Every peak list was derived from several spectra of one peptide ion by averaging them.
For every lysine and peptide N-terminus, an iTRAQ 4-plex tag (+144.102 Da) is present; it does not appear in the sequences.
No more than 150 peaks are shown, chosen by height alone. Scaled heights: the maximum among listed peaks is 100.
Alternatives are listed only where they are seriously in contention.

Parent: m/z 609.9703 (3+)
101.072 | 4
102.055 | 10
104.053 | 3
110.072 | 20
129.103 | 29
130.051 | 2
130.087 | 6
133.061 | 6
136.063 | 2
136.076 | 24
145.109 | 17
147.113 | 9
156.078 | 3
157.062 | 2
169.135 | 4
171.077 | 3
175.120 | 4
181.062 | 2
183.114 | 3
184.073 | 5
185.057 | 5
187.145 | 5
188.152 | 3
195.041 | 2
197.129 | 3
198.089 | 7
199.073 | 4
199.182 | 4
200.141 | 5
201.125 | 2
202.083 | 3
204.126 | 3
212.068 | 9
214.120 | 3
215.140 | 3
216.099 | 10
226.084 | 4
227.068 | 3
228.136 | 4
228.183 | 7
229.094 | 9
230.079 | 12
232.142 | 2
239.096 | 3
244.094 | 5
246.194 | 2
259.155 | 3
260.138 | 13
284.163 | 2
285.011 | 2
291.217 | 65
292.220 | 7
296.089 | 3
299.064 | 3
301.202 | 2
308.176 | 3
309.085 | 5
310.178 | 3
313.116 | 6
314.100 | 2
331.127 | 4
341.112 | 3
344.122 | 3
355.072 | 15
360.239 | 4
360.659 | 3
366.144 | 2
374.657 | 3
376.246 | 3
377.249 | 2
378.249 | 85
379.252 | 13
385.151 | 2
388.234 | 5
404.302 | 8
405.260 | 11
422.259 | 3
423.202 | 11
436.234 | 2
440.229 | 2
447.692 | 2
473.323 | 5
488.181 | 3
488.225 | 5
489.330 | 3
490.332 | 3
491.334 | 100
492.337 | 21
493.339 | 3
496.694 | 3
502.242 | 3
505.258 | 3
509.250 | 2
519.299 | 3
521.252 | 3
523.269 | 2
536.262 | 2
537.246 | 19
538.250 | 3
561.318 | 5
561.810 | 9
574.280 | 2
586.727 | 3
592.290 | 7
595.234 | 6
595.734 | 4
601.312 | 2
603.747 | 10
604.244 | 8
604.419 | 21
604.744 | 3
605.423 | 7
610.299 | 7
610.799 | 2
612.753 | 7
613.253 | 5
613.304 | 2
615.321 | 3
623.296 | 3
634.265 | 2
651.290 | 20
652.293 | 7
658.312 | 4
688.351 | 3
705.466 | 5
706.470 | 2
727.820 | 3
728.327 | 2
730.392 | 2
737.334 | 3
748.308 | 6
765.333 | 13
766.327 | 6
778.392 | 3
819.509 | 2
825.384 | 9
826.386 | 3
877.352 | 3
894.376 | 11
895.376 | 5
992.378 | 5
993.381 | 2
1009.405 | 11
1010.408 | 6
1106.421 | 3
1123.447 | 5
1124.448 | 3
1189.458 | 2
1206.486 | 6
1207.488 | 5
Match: DYNNNEDNTILSK
Confidence: 99%
Mods: only the fixed ones
Calculated monoisotopic mass: 1826.8890 Da
Share of listed intensity explained: 61%
Cleavages seen: 12 of 12
Residues whose order the peaks leave open: none
Matched peaks:
491.334 → y3
378.249 → y2
291.217 → y1
136.076 → imm. Y
492.337 → y3 iso1
604.419 → y4
651.290 → b4
537.246 → b3
145.109 → intact tag
260.138 → b1
765.333 → b5
379.252 → y2 iso1
230.079 → internal DN
1009.405 → b7
423.202 → b2
894.376 → b6
102.055 → imm. E
216.099 → internal NT
229.094 → internal NN
198.089 → internal NT-H2O
292.220 → y1 iso1
605.423 → y4 iso1
652.293 → b4 iso1
766.327 → b5 iso1
1206.486 → b9-H2O
1010.408 → b7 iso1
748.308 → b5-NH3
313.116 → internal DNT-H2O
473.323 → y3-H2O
244.094 → internal NE
1123.447 → b8
705.466 → y5
187.145 → internal TI-CO
895.376 → b6 iso1
992.378 → b7-NH3
1207.488 → b9-H2O iso1
360.239 → y2-H2O
226.084 → internal NE-H2O
331.127 → internal DNT
538.250 → b3 iso1
202.083 → internal DN-CO
1106.421 → b8-NH3
1124.448 → b8 iso1
737.334 → a5
623.296 → a4
183.114 → internal LS-H2O
215.140 → internal TI
493.339 → y3 iso2
877.352 → b6-NH3
197.129 → internal TI-H2O
819.509 → y6
993.381 → b7-NH3 iso1
201.125 → internal LS
232.142 → a1
509.250 → a3
706.470 → y5 iso1
634.265 → b4-NH3

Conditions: Organism of origin: Plasmodium falciparum. Which fragmentation method? HCD.